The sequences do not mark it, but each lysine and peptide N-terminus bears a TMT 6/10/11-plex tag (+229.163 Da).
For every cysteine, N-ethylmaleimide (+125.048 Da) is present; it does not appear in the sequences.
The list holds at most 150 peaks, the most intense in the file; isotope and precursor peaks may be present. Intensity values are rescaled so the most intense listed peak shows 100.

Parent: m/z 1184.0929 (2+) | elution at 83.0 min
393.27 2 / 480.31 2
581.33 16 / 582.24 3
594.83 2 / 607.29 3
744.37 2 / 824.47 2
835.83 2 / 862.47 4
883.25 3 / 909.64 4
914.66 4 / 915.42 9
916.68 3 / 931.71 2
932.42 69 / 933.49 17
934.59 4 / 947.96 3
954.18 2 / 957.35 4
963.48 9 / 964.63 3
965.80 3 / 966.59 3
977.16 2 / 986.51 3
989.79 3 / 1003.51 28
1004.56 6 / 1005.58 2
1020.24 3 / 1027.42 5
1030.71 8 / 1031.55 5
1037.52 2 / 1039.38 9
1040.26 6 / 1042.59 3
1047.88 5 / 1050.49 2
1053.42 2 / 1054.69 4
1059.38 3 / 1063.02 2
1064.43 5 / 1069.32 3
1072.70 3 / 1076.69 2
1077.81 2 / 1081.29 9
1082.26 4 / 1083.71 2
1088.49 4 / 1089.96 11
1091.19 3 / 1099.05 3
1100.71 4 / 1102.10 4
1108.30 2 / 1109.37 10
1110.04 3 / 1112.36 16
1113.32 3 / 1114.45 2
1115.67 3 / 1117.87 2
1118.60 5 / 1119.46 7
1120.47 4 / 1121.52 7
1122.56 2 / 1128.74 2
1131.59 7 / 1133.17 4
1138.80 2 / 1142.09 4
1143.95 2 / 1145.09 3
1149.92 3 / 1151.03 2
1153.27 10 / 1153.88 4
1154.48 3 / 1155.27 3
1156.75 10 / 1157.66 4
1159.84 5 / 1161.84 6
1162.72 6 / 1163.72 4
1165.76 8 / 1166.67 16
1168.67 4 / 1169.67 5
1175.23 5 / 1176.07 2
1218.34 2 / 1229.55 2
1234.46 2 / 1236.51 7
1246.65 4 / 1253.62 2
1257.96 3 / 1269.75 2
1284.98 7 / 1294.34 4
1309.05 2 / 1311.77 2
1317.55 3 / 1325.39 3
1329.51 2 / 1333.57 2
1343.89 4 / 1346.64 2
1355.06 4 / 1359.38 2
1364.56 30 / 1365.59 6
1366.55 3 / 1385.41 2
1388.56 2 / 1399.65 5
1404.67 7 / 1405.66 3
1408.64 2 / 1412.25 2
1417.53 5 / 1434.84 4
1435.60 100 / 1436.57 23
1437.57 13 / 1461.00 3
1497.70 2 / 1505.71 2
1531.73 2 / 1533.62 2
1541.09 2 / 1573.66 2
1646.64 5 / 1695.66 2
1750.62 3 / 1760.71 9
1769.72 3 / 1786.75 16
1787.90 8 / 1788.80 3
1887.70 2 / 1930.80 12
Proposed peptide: YSTPPSTSADQAPNNGLFTGL, 99%
Mods: only the fixed ones; Theoretical neutral mass: 2366.1593 Da; Bond coverage: 12 of 20; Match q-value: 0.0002; Protein match: Vacuolar fusion protein MON1 homolog B (Mon1b, Q8BMQ8); Residues: 533-553; Protein's organism: Mus musculus; Observed mass: 2366.171 Da; Residues the ladder does not order: S2-T3, P4-S6, P13-N14, G16-L17, F18-L21
Peak labels: 1435.60: b12, 932.42: y9, 1364.56: b11, 1003.51: y10, 1436.57: b12 iso1, 933.49: y9 iso1, 1786.75: y18, 581.33: b3, 1930.80: b17, 1760.71: b15, 963.48: b7, 915.42: y9-17, 1787.90: y18 iso1, 1131.59: y11, 1404.67: y14, 1121.52: b9, 1236.51: b10, 1004.56: y10 iso1, 1365.59: b11 iso1, 1646.64: b14, 1417.53: b12-18, 862.47: b6, 1769.72: y18-17, 1317.55: y13, 582.24: b3 iso1, 1405.66: y14 iso1, 964.63: b7 iso1, 607.29: y6, 1122.56: b9 iso1, 393.27: b1, 1229.55: y12-17, 1050.49: b8, 1505.71: y15, 1346.64: b11-18

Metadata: Biological source: Mus musculus. The protease used was trypsin. Spectra were acquired by CID fragmentation; the instrument was LTQ Orbitrap Velos. Fragments were measured at unit resolution, so match them within 0.5 m/z.